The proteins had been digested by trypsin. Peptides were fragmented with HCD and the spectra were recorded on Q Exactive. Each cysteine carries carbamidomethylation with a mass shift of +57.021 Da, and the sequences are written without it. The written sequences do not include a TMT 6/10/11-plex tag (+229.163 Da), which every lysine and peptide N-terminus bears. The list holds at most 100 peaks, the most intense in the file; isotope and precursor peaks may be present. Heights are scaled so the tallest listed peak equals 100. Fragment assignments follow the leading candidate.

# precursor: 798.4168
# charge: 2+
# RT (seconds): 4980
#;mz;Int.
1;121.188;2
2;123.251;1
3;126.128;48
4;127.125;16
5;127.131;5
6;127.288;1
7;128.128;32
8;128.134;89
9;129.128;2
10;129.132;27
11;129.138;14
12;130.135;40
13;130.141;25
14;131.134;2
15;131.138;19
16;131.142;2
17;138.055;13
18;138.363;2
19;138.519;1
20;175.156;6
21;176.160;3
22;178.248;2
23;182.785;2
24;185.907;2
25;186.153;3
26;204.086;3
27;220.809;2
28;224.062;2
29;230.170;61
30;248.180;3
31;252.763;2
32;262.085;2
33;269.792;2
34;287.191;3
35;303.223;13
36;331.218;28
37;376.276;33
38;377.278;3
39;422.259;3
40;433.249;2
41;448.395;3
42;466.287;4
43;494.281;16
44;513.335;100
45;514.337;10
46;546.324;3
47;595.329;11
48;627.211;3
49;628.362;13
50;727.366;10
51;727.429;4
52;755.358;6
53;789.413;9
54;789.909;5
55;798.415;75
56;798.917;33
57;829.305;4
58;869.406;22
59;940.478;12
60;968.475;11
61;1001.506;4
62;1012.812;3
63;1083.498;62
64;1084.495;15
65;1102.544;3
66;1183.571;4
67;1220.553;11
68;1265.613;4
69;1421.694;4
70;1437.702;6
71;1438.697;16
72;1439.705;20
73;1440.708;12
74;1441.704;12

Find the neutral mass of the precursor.
1594.819 Da [(m/z − 1.00728) × 2].

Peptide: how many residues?
The peptide is 9 residues long.

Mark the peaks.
[(376.276, "y1+ +K"), (513.335, "y2+ +H"), (628.362, "y3+ +D"), (727.429, "y4+ +V"), (1001.506, "y6+ +CN"), (1102.544, "y7+ +T"), (1265.613, "y8+ +Y"), (331.218, "b1+ +T"), (494.281, "b2+ +Y"), (595.329, "b3+ +T"), (755.358, "b4+ +C"), (869.406, "b5+ +N"), (968.475, "b6+ +V"), (1083.498, "b7+ +D"), (1220.553, "b8+ +H"), (303.223, "a1+"), (466.287, "a2+"), (727.366, "a4+"), (940.478, "a6+"), (789.413, "precursor-H2O++"), (798.415, "precursor++"), (262.085, "int. TC"), (230.170, "intact tag"), (126.128, "reporter ion"), (127.125, "reporter ion"), (127.131, "reporter ion"), (128.128, "reporter ion"), (128.134, "reporter ion"), (129.128, "reporter ion"), (129.132, "reporter ion"), (129.138, "reporter ion"), (130.135, "reporter ion"), (130.141, "reporter ion"), (131.134, "reporter ion"), (131.138, "reporter ion"), (131.142, "reporter ion"), (377.278, "y1+ M+1"), (514.337, "y2+ M+1"), (789.909, "precursor-H2O++ M+1"), (798.917, "precursor++ M+1"), (1084.495, "b7+ M+1")]

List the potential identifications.
TYTCNVDHK
P(correct): 99%
Lower-ranked matches: n/a

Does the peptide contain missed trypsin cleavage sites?
The peptide contains none.